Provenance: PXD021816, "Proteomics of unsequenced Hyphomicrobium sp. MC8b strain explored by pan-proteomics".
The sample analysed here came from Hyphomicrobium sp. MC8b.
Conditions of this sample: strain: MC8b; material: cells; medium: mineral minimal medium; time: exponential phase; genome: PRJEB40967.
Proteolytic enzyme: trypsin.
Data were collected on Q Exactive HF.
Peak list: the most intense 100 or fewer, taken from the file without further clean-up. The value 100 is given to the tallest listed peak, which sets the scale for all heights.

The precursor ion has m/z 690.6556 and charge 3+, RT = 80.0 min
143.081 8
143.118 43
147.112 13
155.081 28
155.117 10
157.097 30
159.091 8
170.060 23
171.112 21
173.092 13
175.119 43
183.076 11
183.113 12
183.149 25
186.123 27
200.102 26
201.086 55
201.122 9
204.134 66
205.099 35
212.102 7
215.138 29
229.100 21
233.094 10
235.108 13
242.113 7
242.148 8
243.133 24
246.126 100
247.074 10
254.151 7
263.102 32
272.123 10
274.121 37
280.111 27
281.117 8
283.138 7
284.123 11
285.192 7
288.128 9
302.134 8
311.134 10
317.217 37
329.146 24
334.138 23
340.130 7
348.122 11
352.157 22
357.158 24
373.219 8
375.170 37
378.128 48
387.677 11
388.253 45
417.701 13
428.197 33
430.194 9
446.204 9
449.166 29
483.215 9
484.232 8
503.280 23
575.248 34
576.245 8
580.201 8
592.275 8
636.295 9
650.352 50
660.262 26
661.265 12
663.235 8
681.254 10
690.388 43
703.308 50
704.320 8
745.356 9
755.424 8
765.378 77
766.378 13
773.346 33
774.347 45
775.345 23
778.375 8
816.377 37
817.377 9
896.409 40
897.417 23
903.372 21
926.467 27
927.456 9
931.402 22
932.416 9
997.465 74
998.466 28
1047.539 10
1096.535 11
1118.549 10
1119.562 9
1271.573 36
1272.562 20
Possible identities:
1. C(+57.02)ITAEQAEAVTMDFDALGK, 99%
Molecular formula: C87H140N22O32S2
Theoretical neutral mass: 2068.9445 Da
Error: +0.2 ppm
Share of listed intensity explained: 67%
Cleavages seen: 17 of 18
Protein match: NADH-quinone oxidoreductase subunit F (SAMN04488557_2062, A0A1I7NG43)
Neutral mass: 2068.945 Da
Residues the ladder does not order: C1-I2
Assignments:
246.13: a2
765.38: y7
997.47: y9
204.13: y2
201.09: internal AE
650.35: y6
703.31: b6
378.13: internal DFD
388.25: y4
774.35: b7
143.12: internal AV-CO
896.41: y8
274.12: b2
375.17: b3
317.22: y3
205.10: internal TM-CO
575.25: b5
428.20: b4-H2O
263.10: internal DF
215.14: internal IT
449.17: internal DFDA
155.08: internal TA-H2O
998.47: y9 M+1
186.12: y2-H2O
200.10: internal QA
357.16: b3-H2O
329.15: internal AEQ
775.35: b7 M+1
503.28: y5
334.14: internal FDA
897.42: y8 M+1
171.11: internal AV
903.37: b8
173.09: internal TA
147.11: y1
766.38: y7 M+1
235.11: internal DF-CO
183.11: internal VT-H2O
183.08: internal AE-H2O
1096.54: y10
348.12: internal TMD
284.12: internal TAE-H2O
272.12: internal AEA
311.13: internal AEQ-H2O
233.09: internal TM
247.07: internal MD
201.12: internal VT
446.20: b4
430.19: internal TAEQ
302.13: internal TAE
242.15: internal ALG